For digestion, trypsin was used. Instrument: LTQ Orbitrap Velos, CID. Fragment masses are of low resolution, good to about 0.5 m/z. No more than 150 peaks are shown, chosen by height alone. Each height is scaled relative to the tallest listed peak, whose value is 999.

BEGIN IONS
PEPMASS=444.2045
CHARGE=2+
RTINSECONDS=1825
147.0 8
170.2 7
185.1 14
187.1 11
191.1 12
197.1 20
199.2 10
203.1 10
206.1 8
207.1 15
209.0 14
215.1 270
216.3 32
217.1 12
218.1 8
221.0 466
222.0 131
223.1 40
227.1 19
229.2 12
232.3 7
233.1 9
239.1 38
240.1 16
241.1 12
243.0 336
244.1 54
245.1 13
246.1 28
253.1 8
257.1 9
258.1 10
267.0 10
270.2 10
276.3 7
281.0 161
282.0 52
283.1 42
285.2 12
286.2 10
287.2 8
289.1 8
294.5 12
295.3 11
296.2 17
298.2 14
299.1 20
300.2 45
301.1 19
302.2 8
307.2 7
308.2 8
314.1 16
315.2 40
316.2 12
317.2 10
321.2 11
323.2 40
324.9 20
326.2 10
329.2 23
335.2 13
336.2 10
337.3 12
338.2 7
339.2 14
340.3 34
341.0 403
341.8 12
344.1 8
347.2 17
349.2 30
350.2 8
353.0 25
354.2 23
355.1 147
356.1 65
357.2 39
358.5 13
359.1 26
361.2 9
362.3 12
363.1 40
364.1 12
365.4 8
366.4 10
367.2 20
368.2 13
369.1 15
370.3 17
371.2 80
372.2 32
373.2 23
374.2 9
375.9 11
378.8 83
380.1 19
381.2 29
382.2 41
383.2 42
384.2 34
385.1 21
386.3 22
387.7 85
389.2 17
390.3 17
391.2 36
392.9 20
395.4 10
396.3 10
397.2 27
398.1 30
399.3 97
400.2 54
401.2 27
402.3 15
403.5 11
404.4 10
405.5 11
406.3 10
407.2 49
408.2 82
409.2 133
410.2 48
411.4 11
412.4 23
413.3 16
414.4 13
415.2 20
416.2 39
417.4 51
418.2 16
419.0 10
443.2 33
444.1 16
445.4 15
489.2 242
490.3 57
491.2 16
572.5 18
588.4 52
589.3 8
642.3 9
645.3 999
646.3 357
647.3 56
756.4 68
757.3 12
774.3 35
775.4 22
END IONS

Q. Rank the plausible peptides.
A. IEGVY[+79.9663]AR (almost certain)

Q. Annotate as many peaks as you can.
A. 215.1 [a2], 243.0 [b2], 300.2 [b3], 371.2 [a4], 378.8 [y6-H2O²⁺], 381.2 [b4-H2O], 387.7 [y6²⁺], 399.3 [b4], 489.2 [y3], 490.3 [y3+i], 588.4 [y4], 589.3 [y4+i], 645.3 [y5], 646.3 [y5+i], 756.4 [y6-H2O], 757.3 [y6-H2O+i], 774.3 [y6], 775.4 [y6+i]

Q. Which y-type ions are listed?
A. y3, y4, y5 and y6.

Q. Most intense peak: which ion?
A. The annotation at m/z 645.3 is y5, which stands for the last 5 residues (GVYAR), charge 1+.

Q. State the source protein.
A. Large ribosomal subunit protein eL33 (RPL35A, P18077), residues 30 to 36.

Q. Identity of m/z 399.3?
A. Peak m/z 399.3 -> b4: the first 4 residues (IEGV), charge 1+.